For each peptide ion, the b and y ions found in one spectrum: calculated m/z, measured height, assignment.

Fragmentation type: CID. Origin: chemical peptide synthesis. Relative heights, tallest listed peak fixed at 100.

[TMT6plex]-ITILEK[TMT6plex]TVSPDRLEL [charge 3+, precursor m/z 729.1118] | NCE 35
343.254  16 = b1;
444.302  9 = b2;
530.330  51 = y4;
557.386  12 = b3;
578.889  19 = b6(2+);
629.413  46 = b7(2+);
645.357  4 = y5;
670.470  28 = b4;
678.947  33 = b8(2+);
693.911  28 = y10(2+);
742.409  14 = y6;
758.433  7 = y11(2+);
799.513  23 = b5;
814.975  16 = y12(2+);
828.503  100 = b11(2+);
829.441  37 = y7;
871.517  11 = y13(2+);
906.553  2 = b12(2+);
922.041  39 = y14(2+);
928.510  12 = y8;
1027.617  2 = b14(2+);
1029.557  14 = y9

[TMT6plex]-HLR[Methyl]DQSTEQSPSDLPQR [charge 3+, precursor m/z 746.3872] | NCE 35
325.719  1 = b3(2+);
367.229  3 = b1;
383.232  13 = b4(2+);
400.230  7 = y3;
406.717  2 = y7(2+);
447.261  3 = b5(2+);
480.313  2 = b2;
490.777  2 = b6(2+);
513.314  61 = y4;
514.262  17 = y9(2+);
541.301  2 = b7(2+);
605.823  17 = b8(2+);
628.341  3 = y5;
629.307  1 = y11(2+);
650.430  1 = b3;
669.852  19 = b9(2+);
713.368  22 = b10(2+);
715.373  19 = y6;
761.894  1 = b11(2+);
765.457  4 = b4;
794.366  1 = y14(2+);
805.410  1 = b12(2+);
812.426  17 = y7;
862.924  100 = b13(2+);
879.424  1 = y15(2+);
893.515  2 = b5;
899.458  9 = y8;
919.466  10 = b14(2+);
935.966  5 = y16(2+);
1027.517  5 = y9;
1032.021  4 = b16(2+);
1156.559  2 = y10;
1210.638  2 = b8;
1338.696  1 = b9;
1472.698  1 = y13

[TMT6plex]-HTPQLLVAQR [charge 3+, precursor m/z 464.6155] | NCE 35
175.119  9 = y1;
237.145  1 = y4(2+);
283.168  3 = b3(2+);
293.687  3 = y5(2+);
303.178  4 = y2;
347.198  66 = b4(2+);
350.229  1 = y6(2+);
367.229  10 = b1;
374.215  26 = y3;
403.740  100 = b5(2+);
414.259  2 = y7(2+);
460.282  2 = b6(2+);
468.277  3 = b2;
473.283  52 = y4;
509.816  12 = b7(2+);
513.309  6 = y9(2+);
545.335  5 = b8(2+);
565.330  1 = b3;
586.367  39 = y5;
609.364  8 = b9(2+);
693.388  9 = b4;
699.451  22 = y6;
806.472  6 = b5;
827.510  2 = y7;
919.556  1 = b6

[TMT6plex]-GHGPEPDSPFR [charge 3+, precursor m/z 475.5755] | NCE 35
175.119  3 = y1;
212.629  8 = b2(2+);
241.140  5 = b3(2+);
287.192  2 = b1;
289.666  11 = b4(2+);
354.187  100 = b5(2+);
359.680  43 = y6(2+);
402.714  8 = b6(2+);
419.240  7 = y3;
424.251  44 = b2;
460.227  49 = b7(2+);
481.272  26 = b3;
501.238  11 = y9(2+);
503.743  3 = b8(2+);
506.272  43 = y4;
552.270  2 = b9(2+);
621.299  8 = y5;
625.804  6 = b10(2+);
707.367  22 = b5;
718.352  96 = y6;
847.394  4 = y7;
944.447  1 = y8

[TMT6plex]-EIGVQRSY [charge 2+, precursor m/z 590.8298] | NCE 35
182.081  7 = y1;
269.113  14 = y2;
355.185  3 = y6(2+);
359.213  59 = b1;
411.727  1 = y7(2+);
425.214  17 = y3;
456.777  100 = b6(2+);
472.297  27 = b2;
500.293  43 = b7(2+);
529.318  45 = b3;
553.273  15 = y4;
628.387  72 = b4;
652.341  5 = y5;
709.363  53 = y6;
756.445  57 = b5;
822.447  77 = y7;
999.578  2 = b7

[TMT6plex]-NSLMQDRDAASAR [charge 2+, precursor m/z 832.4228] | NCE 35
344.213  5 = b1;
404.225  5 = y4;
431.245  8 = b2;
475.262  87 = y5;
537.782  2 = b7(2+);
544.329  10 = b3;
560.762  2 = y10(2+);
590.289  32 = y6;
595.295  11 = b8(2+);
617.304  3 = y11(2+);
630.814  3 = b9(2+);
660.820  6 = y12(2+);
666.332  5 = b10(2+);
675.370  11 = b4;
709.848  11 = b11(2+);
745.367  32 = b12(2+);
746.390  52 = y7;
803.428  18 = b5;
861.417  2 = y8;
918.455  100 = b6;
1074.556  10 = b7;
1120.516  2 = y10;
1189.583  82 = b8;
1233.600  3 = y11;
1260.620  3 = b9;
1320.632  5 = y12;
1331.657  3 = b10;
1418.690  2 = b11;
1489.727  16 = b12

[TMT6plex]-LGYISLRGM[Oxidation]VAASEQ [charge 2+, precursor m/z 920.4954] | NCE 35
563.339  15 = b3;
676.423  15 = b4;
739.424  15 = b12(2+);
763.455  8 = b5;
782.940  8 = b13(2+);
847.461  100 = b14(2+);
876.539  15 = b6;
1164.568  8 = y11;
1497.737  8 = y14

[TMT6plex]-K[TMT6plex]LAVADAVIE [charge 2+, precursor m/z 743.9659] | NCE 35
261.145  2 = y2;
471.331  2 = b5(2+);
528.845  22 = b6(2+);
546.277  8 = y5;
564.363  46 = b7(2+);
613.897  84 = b8(2+);
670.439  100 = b9(2+);
700.512  2 = b2;
716.383  2 = y7;
900.504  2 = y9;
941.655  1 = b5;
1056.682  2 = b6;
1127.719  5 = b7;
1226.787  5 = b8

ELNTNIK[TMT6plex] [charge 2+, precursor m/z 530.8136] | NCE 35
243.134  2 = b2;
352.729  2 = y4(2+);
357.177  3 = b3;
376.276  100 = y1;
409.750  15 = y5(2+);
458.225  9 = b4;
466.292  2 = y6(2+);
489.360  35 = y2;
572.267  9 = b5;
603.403  22 = y3;
685.352  16 = b6;
704.450  9 = y4;
818.493  6 = y5

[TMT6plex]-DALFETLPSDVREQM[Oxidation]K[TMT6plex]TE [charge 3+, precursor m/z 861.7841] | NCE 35
345.197  17 = b1;
416.234  8 = b2;
529.318  17 = b3;
606.366  8 = y3;
633.340  100 = y8(2+);
676.387  17 = b4;
782.896  17 = y11(2+);
805.429  25 = b5;
889.961  17 = y13(2+);
906.477  17 = b6;
954.483  8 = y14(2+);
1019.561  42 = b7;
1028.017  17 = y15(2+);
1084.559  8 = y16(2+);
1120.078  17 = y17(2+);
1318.673  75 = b10

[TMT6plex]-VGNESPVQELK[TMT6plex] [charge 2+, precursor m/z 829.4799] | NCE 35
329.239  22 = b1;
376.276  54 = y1;
386.260  9 = b2;
471.795  3 = y6(2+);
489.360  62 = y2;
500.303  24 = b3;
515.311  2 = y7(2+);
618.402  30 = y3;
629.346  93 = b4;
716.378  80 = b5;
746.461  31 = y4;
845.529  7 = y5;
912.499  30 = b7;
942.582  100 = y6;
1029.614  90 = y7;
1040.557  24 = b8;
1158.657  16 = y8;
1169.600  61 = b9;
1272.700  10 = y9;
1282.684  44 = b10;
1329.721  58 = y10

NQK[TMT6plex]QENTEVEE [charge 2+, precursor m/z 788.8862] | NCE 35
376.171  16 = y3;
486.259  16 = b6(2+);
505.214  16 = y4;
536.783  12 = b7(2+);
600.367  10 = b3;
601.304  24 = b8(2+);
606.262  2 = y5;
650.838  80 = b9(2+);
667.836  10 = y9(2+);
715.360  100 = b10(2+);
728.425  49 = b4;
731.865  47 = y10(2+);
849.347  4 = y7;
857.468  10 = b5;
971.511  22 = b6;
1072.558  20 = b7;
1201.601  24 = b8;
1300.669  18 = b9;
1334.664  2 = y9